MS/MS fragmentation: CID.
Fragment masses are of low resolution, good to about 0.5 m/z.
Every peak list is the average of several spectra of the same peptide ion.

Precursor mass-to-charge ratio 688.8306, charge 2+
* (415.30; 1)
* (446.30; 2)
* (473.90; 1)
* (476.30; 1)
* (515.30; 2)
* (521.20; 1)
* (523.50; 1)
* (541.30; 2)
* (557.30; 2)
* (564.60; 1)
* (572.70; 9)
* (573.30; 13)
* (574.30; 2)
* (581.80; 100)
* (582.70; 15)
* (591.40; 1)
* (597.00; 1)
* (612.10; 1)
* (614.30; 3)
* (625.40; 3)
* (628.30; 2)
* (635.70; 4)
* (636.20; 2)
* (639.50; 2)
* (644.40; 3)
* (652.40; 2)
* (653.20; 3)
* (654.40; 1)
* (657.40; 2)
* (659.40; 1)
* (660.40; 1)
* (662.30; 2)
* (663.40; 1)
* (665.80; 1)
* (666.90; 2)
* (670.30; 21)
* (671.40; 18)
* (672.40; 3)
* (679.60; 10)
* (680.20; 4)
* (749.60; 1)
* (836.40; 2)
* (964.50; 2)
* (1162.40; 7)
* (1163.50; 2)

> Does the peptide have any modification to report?
No, nothing to report.

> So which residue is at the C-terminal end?
Residue: lysine (K).

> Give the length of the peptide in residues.
13 residues long.

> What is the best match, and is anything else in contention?
TLPTQSSGEEEAK
Certainty: 99%
Alternative assignments: none found

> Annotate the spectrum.
y6 662.30
y8 836.40
y11 1162.40
y11^2 581.80
y6-18 644.40
y11-18^2 572.70
precursor-18^2 679.60
y11 M+1 1163.50

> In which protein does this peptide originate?
Transcriptional regulatory protein rxt3 (rxt3, O94707), residues 116 to 128.

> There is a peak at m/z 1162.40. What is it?
The signal at m/z 1162.40 corresponds to y11, namely the last 11 residues (PTQSSGEEEAK), charge 1+.